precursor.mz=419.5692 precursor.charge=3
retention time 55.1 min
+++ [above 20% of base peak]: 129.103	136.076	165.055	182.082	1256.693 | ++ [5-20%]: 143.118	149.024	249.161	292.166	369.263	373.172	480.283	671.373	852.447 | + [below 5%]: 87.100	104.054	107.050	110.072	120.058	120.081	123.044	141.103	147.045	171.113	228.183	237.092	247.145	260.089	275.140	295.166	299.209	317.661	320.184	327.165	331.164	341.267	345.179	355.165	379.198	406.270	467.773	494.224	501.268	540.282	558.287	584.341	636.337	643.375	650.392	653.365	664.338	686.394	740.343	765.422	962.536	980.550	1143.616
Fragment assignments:
m/z 182.082: y1
m/z 295.166: y2
m/z 480.283: y4
m/z 650.392: y6
m/z 765.422: y7
m/z 852.447: y8
m/z 980.550: y9
m/z 1143.616: y10
m/z 664.338: b6
m/z 962.536: b9
m/z 249.161: a2
m/z 636.337: a6
m/z 1256.693: parent
m/z 260.089: int SDG
m/z 299.209: int GIK
m/z 331.164: int KSD
m/z 373.172: int SDGI
m/z 379.198: int YKS
m/z 494.224: int YKSD
m/z 136.076: Imm-Y
Assignment: IYKSDGIKGLY
Confidence: 0.99
Modifications: none
Elemental formula: C59H93N13O17
Mass error: +3.6 ppm
Explained intensity: 44%
Bond coverage: 9 of 10
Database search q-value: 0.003
Protein: ADP/ATP translocase 2 (SLC25A5, P05141)
Residues: 164-174
Protein's organism: Homo sapiens

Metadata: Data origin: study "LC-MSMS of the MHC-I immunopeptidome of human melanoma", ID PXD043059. Sample species: Homo sapiens. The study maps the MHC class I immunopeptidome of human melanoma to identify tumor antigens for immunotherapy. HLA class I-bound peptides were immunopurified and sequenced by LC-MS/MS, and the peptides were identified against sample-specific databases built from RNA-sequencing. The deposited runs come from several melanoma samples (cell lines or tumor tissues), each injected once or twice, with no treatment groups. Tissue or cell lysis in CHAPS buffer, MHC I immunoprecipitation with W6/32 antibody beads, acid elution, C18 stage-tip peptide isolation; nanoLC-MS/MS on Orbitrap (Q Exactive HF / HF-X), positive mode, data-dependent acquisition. The sample: extract: MHC class I immunoprecipitated peptides. No digest: the peptides were measured without adding a protease.